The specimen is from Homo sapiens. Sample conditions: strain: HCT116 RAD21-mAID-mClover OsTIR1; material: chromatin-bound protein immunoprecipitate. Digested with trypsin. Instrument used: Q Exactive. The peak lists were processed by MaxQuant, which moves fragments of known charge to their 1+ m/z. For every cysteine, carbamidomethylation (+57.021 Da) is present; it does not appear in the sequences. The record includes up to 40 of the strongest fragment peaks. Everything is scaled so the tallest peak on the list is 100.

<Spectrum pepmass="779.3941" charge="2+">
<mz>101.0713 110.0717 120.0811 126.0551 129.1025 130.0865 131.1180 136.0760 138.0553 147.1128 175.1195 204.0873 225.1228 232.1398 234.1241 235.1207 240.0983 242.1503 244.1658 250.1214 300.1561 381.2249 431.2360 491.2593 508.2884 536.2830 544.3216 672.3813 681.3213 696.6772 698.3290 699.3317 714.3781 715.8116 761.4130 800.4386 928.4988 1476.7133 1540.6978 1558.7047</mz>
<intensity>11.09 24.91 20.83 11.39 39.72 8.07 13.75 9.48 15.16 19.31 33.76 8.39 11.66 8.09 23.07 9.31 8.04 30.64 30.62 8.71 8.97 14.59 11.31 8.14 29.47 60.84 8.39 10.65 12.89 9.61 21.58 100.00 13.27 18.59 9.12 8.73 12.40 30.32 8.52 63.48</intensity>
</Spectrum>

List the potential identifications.
LQMEQQQQLQQR (prob. 0.99)

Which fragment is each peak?
101.07 Q immonium, 175.12 y1, 225.12 b2-NH3, 242.15 b2, 431.24 y3, 544.32 y4, 672.38 y5, 800.44 y6, 928.50 y7